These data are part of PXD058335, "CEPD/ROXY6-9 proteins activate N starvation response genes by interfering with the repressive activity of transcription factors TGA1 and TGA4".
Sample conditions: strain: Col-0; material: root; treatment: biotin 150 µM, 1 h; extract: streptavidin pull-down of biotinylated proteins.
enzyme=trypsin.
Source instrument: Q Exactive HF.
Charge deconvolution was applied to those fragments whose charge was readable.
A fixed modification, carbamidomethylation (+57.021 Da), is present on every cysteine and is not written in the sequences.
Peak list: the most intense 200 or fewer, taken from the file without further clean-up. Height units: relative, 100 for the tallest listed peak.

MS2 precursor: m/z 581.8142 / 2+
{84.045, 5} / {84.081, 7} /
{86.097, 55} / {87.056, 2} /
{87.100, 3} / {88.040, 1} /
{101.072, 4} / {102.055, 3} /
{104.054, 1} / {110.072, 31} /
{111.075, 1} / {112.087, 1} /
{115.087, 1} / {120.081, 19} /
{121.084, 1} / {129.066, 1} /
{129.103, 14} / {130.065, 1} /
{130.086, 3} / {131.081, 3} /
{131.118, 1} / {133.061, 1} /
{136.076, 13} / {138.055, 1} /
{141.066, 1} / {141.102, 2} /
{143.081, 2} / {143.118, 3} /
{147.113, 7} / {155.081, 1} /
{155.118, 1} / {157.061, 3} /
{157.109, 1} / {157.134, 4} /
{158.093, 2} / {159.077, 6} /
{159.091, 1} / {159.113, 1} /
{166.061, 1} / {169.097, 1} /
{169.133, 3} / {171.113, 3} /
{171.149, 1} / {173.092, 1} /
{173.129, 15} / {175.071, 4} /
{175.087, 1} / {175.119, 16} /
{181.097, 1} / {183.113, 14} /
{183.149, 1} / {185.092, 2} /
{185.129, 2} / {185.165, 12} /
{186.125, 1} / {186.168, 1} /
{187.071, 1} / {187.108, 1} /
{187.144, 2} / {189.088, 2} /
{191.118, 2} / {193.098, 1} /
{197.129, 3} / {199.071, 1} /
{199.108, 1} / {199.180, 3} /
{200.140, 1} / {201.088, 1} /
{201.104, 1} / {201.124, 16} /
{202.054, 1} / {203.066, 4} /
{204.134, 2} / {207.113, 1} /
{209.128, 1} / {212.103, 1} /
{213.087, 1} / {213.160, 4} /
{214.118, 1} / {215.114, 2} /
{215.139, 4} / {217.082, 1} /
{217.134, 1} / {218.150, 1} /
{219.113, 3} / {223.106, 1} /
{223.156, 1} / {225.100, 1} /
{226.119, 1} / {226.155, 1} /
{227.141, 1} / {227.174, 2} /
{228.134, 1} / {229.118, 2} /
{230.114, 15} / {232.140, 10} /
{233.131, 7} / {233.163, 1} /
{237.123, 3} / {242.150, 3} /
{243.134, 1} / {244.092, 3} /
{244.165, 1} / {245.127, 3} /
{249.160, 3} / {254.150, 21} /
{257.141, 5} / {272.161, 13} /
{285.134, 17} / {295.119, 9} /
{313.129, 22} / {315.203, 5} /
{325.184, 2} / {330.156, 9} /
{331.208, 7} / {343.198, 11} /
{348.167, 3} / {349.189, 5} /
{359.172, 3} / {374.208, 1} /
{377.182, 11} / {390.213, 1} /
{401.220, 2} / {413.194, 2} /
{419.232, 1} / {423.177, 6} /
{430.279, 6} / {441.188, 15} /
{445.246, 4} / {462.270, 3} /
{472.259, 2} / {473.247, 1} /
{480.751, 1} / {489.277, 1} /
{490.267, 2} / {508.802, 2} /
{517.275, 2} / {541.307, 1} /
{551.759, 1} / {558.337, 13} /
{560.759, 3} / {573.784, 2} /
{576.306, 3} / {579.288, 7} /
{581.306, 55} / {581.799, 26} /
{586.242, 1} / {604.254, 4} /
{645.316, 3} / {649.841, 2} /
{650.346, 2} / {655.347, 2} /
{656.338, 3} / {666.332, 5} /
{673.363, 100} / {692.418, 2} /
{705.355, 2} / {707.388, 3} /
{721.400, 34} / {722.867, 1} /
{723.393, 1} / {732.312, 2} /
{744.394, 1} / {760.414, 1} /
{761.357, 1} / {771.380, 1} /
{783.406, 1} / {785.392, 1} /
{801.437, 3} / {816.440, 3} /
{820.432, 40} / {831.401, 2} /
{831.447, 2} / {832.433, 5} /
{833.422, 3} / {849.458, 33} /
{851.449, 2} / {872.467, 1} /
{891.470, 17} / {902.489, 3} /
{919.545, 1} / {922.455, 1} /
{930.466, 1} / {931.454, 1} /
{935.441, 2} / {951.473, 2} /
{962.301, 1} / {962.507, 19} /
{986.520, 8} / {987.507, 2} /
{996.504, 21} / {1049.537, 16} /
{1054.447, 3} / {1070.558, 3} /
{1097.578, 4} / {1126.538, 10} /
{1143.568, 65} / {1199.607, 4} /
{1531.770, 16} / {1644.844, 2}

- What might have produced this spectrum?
  ISAAFPSNSIR (highly likely)

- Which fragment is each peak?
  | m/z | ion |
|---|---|
| 86.10 | immonium L/I |
| 87.06 | immonium N |
| 87.10 | immonium L/I iso1 |
| 112.09 | immonium R-NH3 |
| 120.08 | immonium F |
| 121.08 | immonium F iso1 |
| 157.11 | y1-H2O |
| 158.09 | y1-NH3 |
| 173.13 | a2 |
| 175.12 | y1 |
| 183.11 | b2-H2O |
| 201.12 | b2 |
| 212.10 | internal SAA-H2O |
| 230.11 | internal SAA |
| 244.17 | a3 |
| 254.15 | b3-H2O |
| 272.16 | b3 |
| 315.20 | a4 |
| 325.18 | b4-H2O |
| 343.20 | b4 |
| 377.18 | internal SAAF |
| 462.27 | a5 |
| 472.26 | b5-H2O |
| 473.25 | y9-NH3 2+ |
| 489.28 | y4 |
| 490.27 | b5 |
| 576.31 | y5 |
| 655.35 | y6-H2O |
| 656.34 | b7-H2O |
| 673.36 | y6 |
| 820.43 | y7 |
| 891.47 | y8 |
| 962.51 | y9 |
| 1049.54 | y10 |

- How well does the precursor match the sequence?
  The error is -0.3 ppm, given a calculated m/z of 581.8144.

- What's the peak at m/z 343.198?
  The ion observed at m/z 343.198 is b4. It represents the first 4 residues (ISAA), charge 1+.

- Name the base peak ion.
  m/z: 673.363 | Ion: y6 | Description: the last 6 residues (PSNSIR), charge 1+